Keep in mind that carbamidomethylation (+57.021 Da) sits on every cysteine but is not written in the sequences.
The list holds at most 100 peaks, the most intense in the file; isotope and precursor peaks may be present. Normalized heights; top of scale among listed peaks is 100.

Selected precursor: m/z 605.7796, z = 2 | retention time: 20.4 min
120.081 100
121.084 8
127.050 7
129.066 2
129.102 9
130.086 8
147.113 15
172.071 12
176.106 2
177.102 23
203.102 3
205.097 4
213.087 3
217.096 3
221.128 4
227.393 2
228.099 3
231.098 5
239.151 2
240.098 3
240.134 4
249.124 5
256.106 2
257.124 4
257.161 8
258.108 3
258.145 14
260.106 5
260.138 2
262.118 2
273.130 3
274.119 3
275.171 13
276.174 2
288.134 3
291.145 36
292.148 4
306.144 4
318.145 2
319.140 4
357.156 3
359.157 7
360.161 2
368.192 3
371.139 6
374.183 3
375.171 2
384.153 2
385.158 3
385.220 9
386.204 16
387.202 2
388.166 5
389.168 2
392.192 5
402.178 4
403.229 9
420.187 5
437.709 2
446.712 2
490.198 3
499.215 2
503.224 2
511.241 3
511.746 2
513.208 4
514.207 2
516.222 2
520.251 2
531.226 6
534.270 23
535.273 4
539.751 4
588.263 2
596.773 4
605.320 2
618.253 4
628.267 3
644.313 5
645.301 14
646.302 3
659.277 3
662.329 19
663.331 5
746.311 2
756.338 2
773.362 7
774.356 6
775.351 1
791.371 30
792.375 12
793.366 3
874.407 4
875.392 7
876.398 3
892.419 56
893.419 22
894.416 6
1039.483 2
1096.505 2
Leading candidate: GGGFTEQMQQK
Assignment confidence: 0.99
Monoisotopic mass: 1209.5448 Da | Mass error: -0.1 ppm | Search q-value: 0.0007
What each peak is: y1 = 147.113, y2 = 275.171, y3 = 403.229, y4 = 534.270, y5 = 662.329, y6 = 791.371, y7 = 892.419, y7(2+) = 446.712, y8 = 1039.483, y8(2+) = 520.251, y9 = 1096.505, b3 = 172.071, b4 = 319.140, b5 = 420.187, y1-H2O = 129.102, y1-NH3 = 130.086, y2-H2O = 257.161, y2-NH3 = 258.145, y3-H2O = 385.220, y3-NH3 = 386.204, y5-NH3 = 645.301, y6-H2O = 773.362, y7-H2O = 874.407, y7-NH3 = 875.392, y7-H2O(2+) = 437.709, y8-H2O(2+) = 511.241, y9-H2O(2+) = 539.751, b5-H2O = 402.178, b7-H2O = 659.277, a4 = 291.145, a5 = 392.192, precursor-H2O(2+) = 596.773, GF-CO internal = 177.102, TE-CO internal = 203.102, GF internal = 205.097, TE-H2O internal = 213.087, FT-CO internal = 221.128, TE internal = 231.098, EQ-H2O internal = 240.098, FT internal = 249.124, QQ internal = 257.124, EQ internal = 258.108, QM internal = 260.106, GGF internal = 262.118, GFT-H2O internal = 288.134, GFT internal = 306.144, TEQ internal = 359.157, QMQ internal = 388.166, TEQM internal = 490.198, QMQQ internal = 516.222, imm. F = 120.081, imm. F M+1 = 121.084, y2 M+1 = 276.174, a4 M+1 = 292.148, TEQ internal M+1 = 360.161, QMQ internal M+1 = 389.168, y8-H2O(2+) M+1 = 511.746, y4 M+1 = 535.273, y5-NH3 M+1 = 646.302, y5 M+1 = 663.331, y6 M+1 = 792.375, y7-NH3 M+1 = 876.398, y7 M+1 = 893.419, y7 M+2 = 894.416

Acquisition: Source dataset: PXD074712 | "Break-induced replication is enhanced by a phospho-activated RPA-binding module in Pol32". Species listed for the study: Escherichia coli and Saccharomyces cerevisiae. Sample details: material: recombinant Trx-Pol32 RBM (aa 248-264) fusion protein expressed in E. coli; treatment: in vitro kinase reaction with TAP-tagged Rim11. Proteins were digested with trypsin. Spectra from Orbitrap Exploris 480, fragmentation method HCD.